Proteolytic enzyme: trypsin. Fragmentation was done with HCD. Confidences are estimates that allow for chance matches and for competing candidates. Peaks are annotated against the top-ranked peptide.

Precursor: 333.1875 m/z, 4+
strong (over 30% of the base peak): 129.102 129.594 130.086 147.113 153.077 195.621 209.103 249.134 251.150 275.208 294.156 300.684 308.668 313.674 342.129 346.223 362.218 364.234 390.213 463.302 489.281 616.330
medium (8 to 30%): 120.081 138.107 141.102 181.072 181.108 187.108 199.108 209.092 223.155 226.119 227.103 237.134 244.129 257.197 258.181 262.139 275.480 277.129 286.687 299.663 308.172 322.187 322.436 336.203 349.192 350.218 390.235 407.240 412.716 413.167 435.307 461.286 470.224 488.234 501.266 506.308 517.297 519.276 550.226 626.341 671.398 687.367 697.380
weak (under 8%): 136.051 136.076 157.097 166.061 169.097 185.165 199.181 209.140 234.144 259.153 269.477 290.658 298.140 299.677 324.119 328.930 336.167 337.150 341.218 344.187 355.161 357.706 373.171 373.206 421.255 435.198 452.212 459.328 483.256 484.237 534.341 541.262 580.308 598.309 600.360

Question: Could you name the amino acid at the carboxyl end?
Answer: Lysine (K).

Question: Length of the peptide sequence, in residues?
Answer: 11 residues in total.

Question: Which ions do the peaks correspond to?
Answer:
mz,ion
129.10,y(1)-H2O
129.59,y(2)-NH3 2+
130.09,y(1)-NH3
138.11,y(2) 2+
147.11,y(1)
153.08,a(1)
181.07,b(1)
187.11,y(3)-NH3 2+
195.62,y(3) 2+
257.20,y(2)-H2O
258.18,y(2)-NH3
275.21,y(2)
275.48,y(7) 3+
294.16,b(2)
298.14,int. APE
299.66,y(5)-H2O 2+
308.17,int. VHA
308.67,y(5) 2+
322.19,b(5) 2+
324.12,int. PED-H2O
328.93,precursor-NH3 4+
342.13,int. PED
344.19,y(6) 2+
350.22,int. LVH
355.16,int. EDK-H2O
357.71,b(6) 2+
373.17,int. EDK
373.21,y(3)-NH3
390.24,y(3)
407.24,b(3)
412.72,y(7) 2+
413.17,int. APED
421.26,int. LVHA
435.20,int. HAPE
463.30,int. LLVH
470.22,int. PEDK
501.27,y(4)-H2O
506.31,b(4)
519.28,y(4)
616.33,y(5)
687.37,y(6)

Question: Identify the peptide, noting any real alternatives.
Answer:
  (+43.01)-HLLVHAPEDKK	secure, 99%